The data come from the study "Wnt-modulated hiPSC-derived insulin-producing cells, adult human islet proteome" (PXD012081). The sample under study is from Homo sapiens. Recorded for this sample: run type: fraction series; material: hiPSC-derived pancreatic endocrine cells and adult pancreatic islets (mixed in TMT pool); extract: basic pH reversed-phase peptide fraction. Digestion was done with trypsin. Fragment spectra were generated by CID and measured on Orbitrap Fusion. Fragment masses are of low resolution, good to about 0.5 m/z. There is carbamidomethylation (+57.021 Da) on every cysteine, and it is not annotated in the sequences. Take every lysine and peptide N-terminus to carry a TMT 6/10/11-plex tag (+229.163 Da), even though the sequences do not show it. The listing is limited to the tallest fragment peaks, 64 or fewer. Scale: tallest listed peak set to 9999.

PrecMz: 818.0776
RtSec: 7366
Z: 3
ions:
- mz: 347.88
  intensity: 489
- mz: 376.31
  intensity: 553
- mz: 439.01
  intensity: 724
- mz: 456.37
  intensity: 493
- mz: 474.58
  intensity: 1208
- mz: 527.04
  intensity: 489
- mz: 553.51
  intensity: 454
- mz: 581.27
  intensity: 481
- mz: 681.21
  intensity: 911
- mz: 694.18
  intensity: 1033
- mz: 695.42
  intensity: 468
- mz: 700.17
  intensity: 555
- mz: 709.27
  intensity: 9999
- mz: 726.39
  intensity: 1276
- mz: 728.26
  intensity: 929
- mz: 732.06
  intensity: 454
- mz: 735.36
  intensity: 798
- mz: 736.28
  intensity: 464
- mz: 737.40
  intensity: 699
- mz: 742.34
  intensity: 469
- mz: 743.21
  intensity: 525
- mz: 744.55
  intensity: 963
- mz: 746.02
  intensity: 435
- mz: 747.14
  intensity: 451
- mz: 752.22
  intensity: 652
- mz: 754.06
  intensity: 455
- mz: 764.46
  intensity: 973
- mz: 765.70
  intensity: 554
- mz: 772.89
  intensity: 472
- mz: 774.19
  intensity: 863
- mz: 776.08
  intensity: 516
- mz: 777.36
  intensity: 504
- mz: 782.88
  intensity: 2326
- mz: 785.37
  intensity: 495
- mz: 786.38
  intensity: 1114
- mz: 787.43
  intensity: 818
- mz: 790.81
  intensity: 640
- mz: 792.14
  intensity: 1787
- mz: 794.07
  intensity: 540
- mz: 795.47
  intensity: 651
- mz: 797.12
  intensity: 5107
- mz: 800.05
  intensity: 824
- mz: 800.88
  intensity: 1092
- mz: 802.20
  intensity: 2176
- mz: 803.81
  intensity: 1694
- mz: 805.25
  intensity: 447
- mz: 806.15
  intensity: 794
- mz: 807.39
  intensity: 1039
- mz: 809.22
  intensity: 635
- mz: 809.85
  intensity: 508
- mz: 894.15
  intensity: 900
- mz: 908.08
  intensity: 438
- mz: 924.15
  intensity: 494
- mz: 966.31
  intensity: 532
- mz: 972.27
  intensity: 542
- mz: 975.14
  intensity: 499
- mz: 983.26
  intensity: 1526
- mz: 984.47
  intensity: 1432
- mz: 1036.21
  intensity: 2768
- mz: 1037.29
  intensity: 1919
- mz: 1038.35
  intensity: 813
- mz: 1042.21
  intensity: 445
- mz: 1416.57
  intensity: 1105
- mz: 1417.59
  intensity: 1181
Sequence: GM(ox)FLISAAPPEMYEVHTASR - 0.90
Formula: C106[13C]4H171N26[15N]O32S2
Calculated monoisotopic mass: 2451.2129 Da
Error: -0.8 ppm
Explained intensity: 32%
Bonds covered: 6 of 19
Observed mass: 2451.211 Da
Order not fixed by the main ion series: G1-F3, P9-R20
Marked peaks:
| m/z | ion |
|---|---|
| 581.27 | b3 |
| 694.18 | b4 |
| 709.27 | y12²⁺ |
| 744.55 | y13²⁺ |
| 807.39 | b5 |
| 894.15 | b6 |
| 1036.21 | b8 |
| 1037.29 | b8 M+1 |
| 1416.57 | y12 |
| 1417.59 | y12 M+1 |